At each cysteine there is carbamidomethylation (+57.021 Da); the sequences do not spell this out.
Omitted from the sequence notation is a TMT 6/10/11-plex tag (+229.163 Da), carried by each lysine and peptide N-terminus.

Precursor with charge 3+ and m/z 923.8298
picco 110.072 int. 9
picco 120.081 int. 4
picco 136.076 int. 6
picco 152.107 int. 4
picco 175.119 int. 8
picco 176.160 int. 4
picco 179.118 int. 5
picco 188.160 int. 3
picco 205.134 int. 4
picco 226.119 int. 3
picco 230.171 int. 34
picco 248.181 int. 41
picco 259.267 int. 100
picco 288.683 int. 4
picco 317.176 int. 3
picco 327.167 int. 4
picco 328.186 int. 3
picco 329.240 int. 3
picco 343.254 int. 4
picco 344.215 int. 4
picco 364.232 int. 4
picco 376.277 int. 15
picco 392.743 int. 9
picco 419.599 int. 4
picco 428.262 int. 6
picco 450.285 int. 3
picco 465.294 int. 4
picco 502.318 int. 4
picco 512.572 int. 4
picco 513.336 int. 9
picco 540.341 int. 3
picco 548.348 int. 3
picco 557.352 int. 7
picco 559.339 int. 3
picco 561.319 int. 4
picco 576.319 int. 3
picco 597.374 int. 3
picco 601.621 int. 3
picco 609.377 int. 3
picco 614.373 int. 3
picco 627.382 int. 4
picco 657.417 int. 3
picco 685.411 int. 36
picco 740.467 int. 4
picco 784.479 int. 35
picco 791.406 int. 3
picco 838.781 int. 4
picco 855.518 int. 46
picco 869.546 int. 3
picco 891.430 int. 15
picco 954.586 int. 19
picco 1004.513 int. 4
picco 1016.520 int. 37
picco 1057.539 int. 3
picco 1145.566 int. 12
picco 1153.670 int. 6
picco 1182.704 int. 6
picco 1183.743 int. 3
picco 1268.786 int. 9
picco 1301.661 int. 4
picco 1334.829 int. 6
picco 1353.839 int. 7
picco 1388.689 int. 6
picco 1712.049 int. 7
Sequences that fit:
* VLDGAVAVLDAQSGVEPQTETVWR (confident)
Modifications: only the fixed ones; Molecular formula: C119[13C]4H198N31[15N]O40; Theoretical neutral mass: 2768.4548 Da; Matched intensity: 44%; Bonds covered: 15 of 23; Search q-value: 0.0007; Protein match: Elongation factor G (fusA, P80868); Organism: Bacillus subtilis; Observed mass: 2768.468 Da; Order not shown by the fragments: L2-D3, L9-D10, A11-Q12, G14-V15, P17-Q18, T19-E20, T21-W23
Interpreted peaks:
175.119,y(1)
230.171,tag ion
327.167,internal PQT
328.186,internal VLD
329.240,b(1)
557.352,b(3)
561.319,y(4)
614.373,b(4)
657.417,a(5)
685.411,b(5)
784.479,b(6)
791.406,y(6)
855.518,b(7)
954.586,b(8)
1016.520,y(8)
1145.566,y(9)
1182.704,b(10)
1301.661,y(11)
1388.689,y(12)

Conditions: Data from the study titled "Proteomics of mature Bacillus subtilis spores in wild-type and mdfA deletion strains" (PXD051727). The material is from Bacillus subtilis PY79. Sample conditions: strain: PY79; material: mature spores; extract: high pH reversed-phase peptide fraction; fraction: 7. Protein cleavage by trypsin. The data come from Orbitrap Fusion.